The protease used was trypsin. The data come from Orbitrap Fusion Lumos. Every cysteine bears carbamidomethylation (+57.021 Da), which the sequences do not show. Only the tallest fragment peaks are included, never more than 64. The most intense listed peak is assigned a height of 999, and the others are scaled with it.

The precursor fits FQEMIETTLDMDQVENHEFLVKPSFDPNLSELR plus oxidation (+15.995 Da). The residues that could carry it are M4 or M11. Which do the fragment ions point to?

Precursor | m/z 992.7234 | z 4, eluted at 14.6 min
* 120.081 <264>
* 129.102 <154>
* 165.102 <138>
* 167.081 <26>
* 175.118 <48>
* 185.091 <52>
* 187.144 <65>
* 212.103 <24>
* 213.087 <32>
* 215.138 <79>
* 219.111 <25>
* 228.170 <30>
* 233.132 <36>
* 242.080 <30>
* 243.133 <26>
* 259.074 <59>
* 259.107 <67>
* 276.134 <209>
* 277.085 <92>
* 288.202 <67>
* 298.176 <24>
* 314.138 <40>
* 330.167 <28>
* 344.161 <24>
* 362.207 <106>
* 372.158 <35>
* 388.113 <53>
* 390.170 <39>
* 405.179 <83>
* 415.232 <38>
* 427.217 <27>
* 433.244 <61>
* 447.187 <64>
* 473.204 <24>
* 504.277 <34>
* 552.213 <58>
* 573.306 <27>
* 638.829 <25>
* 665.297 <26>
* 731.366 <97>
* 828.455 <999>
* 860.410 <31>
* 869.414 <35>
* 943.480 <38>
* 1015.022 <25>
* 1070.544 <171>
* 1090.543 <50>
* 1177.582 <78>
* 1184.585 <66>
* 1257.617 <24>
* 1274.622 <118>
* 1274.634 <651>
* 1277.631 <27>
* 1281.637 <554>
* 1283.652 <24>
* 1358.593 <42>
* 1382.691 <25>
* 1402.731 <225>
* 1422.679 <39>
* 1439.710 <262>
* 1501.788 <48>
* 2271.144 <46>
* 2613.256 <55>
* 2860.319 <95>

M4 accounts for b4 at 552.213 and b5 at 665.297, which M11 cannot do. The residue carrying it is M4: FQEM(ox)IETTLDMDQVENHEFLVKPSFDPNLSELR.

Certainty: 98%
Peak assignments:
y1 175.118
y2 288.202
y4 504.277
y7 828.455
y8 943.480
y9 1090.543
y10 1177.582
y11 1274.634
y12 1402.731
y13 1501.788
y19 2271.144
b2 276.134
b3 405.179
b4 552.213
b5 665.297
y11-17 1257.617
b2-17 259.107
b24-18 2860.319
internal-PS-18 167.081
internal-PS 185.091
internal-TL-28 187.144
internal-PN 212.103
internal-DP 213.087
internal-TL 215.138
internal-VK 228.170
internal-IE 243.133
internal-EM(ox)-18 259.074
internal-EM(ox) 277.085
internal-TLD 330.167
internal-EM(ox)I-18 372.158
internal-EM(ox)I 390.170
internal-PSFD 447.187
immonium F 120.081